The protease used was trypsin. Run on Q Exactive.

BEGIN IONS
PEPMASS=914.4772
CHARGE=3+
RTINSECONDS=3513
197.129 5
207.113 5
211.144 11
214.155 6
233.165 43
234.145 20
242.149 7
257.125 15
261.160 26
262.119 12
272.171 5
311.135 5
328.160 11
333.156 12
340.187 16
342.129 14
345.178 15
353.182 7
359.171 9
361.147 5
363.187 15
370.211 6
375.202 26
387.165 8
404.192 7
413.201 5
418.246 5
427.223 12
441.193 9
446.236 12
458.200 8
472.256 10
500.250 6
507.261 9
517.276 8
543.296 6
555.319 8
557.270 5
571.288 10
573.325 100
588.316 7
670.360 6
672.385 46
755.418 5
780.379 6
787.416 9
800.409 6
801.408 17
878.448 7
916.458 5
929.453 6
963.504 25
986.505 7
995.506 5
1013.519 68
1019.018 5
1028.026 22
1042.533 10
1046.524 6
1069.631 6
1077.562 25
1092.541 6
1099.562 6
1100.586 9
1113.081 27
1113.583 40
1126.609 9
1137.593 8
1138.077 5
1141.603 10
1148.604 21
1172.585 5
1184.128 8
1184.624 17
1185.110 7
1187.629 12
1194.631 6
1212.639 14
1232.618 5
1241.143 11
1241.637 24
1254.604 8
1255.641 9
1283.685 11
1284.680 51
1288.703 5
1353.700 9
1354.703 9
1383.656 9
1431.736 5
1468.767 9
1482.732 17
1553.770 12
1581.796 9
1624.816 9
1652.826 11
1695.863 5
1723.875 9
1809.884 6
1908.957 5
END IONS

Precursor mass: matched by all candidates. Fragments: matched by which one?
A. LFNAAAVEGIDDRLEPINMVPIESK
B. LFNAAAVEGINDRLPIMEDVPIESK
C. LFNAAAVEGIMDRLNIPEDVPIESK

Answer: C, LFNAAAVEGIMDRLNIPEDVPIESK. Number of matched b and y ions: 17 for A, 20 for B and 24 for C.

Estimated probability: 99%
Fragment annotation:
- y2, 234.145
- y3, 363.187
- y5, 573.325
- y6, 672.385
- y7, 787.416
- y8, 916.458
- y9, 1013.519
- y9(2+), 507.261
- y10, 1126.609
- y13(2+), 755.418
- y15(2+), 878.448
- y17(2+), 963.504
- y18(2+), 1028.026
- y19(2+), 1077.562
- y20(2+), 1113.081
- y21(2+), 1148.604
- y22(2+), 1184.128
- y23(2+), 1241.143
- b2, 261.160
- b3, 375.202
- b4, 446.236
- b5, 517.276
- b6, 588.316
- b12, 1232.618
- y3-H2O, 345.178
- y5-H2O, 555.319
- y9-H2O, 995.506
- y17-NH3, 1908.957
- y18-H2O(2+), 1019.018
- b5-NH3, 500.250
- b6-NH3, 571.288
- b7-NH3, 670.360
- b11-H2O, 1099.562
- a2, 233.165
- a4, 418.246
- int(VP), 197.129
- int(IP), 211.144
- int(AAV), 242.149
- int(NAA), 257.125
- int(FN), 262.119
- int(NAAA), 328.160
- int(FNA), 333.156
- int(IPE), 340.187
- int(PED), 342.129
- int(FNAA), 404.192
- int(PIES), 427.223
- y20(2+) isotope, 1113.583
- y22(2+) isotope, 1184.624
- y23(2+) isotope, 1241.637